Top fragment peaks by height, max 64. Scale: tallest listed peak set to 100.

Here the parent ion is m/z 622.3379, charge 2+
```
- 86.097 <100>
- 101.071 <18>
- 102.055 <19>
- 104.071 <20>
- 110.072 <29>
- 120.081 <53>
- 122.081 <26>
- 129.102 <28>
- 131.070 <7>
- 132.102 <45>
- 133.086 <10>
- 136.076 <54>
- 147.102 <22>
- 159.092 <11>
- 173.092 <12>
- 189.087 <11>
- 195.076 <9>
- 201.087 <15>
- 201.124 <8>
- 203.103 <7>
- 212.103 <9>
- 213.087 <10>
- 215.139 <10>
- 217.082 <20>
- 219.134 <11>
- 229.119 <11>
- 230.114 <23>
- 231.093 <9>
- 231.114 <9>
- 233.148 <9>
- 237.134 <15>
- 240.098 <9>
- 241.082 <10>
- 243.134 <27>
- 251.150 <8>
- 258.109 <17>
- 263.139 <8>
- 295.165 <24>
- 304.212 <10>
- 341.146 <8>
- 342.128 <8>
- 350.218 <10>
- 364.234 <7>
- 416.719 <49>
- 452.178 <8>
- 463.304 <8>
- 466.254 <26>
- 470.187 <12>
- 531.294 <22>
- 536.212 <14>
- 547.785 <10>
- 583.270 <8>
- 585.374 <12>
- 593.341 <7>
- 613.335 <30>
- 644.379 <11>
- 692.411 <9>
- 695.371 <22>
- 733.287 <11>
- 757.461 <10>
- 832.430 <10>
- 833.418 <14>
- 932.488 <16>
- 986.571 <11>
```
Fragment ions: 132.102 is y1 | 295.165 is y2 | 531.294 is y4 | 644.379 is y5 | 757.461 is y6 | 986.571 is y8 | 258.109 is b2 | 240.098 is b2-H2O | 241.082 is b2-NH3 | 341.146 is b3-H2O | 342.128 is b3-NH3 | 470.187 is b4-NH3 | 583.270 is b5-NH3 | 695.371 is b6-H2O | 832.430 is b7-H2O | 833.418 is b7-NH3 | 416.719 is b7-H2O^2 | 932.488 is b8-NH3 | 466.254 is b8-H2O^2 | 547.785 is b9-H2O^2 | 101.071 is a1 | 230.114 is a2 | 613.335 is precursor-H2O^2 | 237.134 is HV internal | 251.150 is IH internal | 263.139 is VY internal | 350.218 is IHV internal | 364.234 is LIH internal | 463.304 is LIHV internal | 86.097 is imm L/I | 102.055 is imm E | 110.072 is imm H | 136.076 is imm Y
Likeliest peptide: QETQLIHVYL
Match probability: 0.99
Lower-ranked matches: none close
Molecular formula: C57H90N14O17
Intensity explained: 61%
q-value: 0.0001
Source protein: Sorting nexin-8 (SNX8, Q9Y5X2)
Position in protein: 399-408
Precursor neutral mass: 1242.661 Da
Order taken from the database: Q1-E2, T3-Q4, H7-V8

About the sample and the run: In terms of species, the sample is from Homo sapiens. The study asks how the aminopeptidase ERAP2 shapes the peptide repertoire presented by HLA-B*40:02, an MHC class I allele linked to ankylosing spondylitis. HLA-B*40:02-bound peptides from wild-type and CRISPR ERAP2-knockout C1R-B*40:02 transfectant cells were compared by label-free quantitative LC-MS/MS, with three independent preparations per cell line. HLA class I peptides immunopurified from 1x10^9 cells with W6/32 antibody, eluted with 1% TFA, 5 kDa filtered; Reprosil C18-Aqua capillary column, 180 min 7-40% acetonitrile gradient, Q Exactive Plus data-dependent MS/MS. The sample: strain: HMy2.C1R transfected with HLA-B*40:02; material: B lymphoblastoid cells; extract: HLA class I-bound peptides (W6/32 immunoaffinity, acid elution). These peptides were analyzed without prior protease digestion. Fragmentation method: HCD.